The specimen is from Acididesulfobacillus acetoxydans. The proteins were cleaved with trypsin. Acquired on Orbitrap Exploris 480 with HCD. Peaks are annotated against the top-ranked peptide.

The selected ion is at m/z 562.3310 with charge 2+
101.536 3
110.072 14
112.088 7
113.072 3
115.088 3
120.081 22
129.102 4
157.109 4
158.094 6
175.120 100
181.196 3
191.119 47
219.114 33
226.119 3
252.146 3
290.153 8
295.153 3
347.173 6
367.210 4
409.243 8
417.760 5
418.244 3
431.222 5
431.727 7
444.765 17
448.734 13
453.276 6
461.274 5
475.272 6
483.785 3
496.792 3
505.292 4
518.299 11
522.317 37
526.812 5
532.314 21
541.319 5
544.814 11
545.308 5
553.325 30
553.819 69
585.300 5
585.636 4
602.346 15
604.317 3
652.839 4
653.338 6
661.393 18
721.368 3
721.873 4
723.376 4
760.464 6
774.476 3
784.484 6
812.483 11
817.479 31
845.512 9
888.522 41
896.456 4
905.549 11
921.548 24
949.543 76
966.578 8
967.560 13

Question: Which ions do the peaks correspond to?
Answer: 175.120: y1, 522.317: y4, 417.760: y7²⁺, 905.549: y8, 453.276: y8²⁺, 526.812: y9²⁺, 219.114: b2, 290.153: b3, 347.173: b4, 602.346: b6, 812.483: b8, 949.543: b9, 475.272: b9²⁺, 157.109: y1-H2O, 158.094: y1-NH3, 295.153: y2-NH3, 505.292: y4-NH3, 661.393: y5-NH3, 760.464: y6-NH3, 817.479: y7-NH3, 409.243: y7-NH3²⁺, 888.522: y8-NH3, 444.765: y8-NH3²⁺, 518.299: y9-NH3²⁺, 191.119: a2, 784.484: a8, 921.548: a9, 553.325: parent-H2O²⁺, 553.819: parent-NH3²⁺, 110.072: H immonium, 112.088: R-NH3 immonium, 120.081: F immonium

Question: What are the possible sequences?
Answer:
- AFAGVRPLHR: secure, 99%

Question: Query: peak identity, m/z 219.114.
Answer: At m/z 219.114 the ion is b2, which denotes the first 2 residues (AF), charge 1+.

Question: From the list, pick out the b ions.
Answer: b2, b3, b4, b6, b8 and b9.

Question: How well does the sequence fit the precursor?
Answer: The theoretical m/z is 562.3278, which gives an error of +5.7 ppm.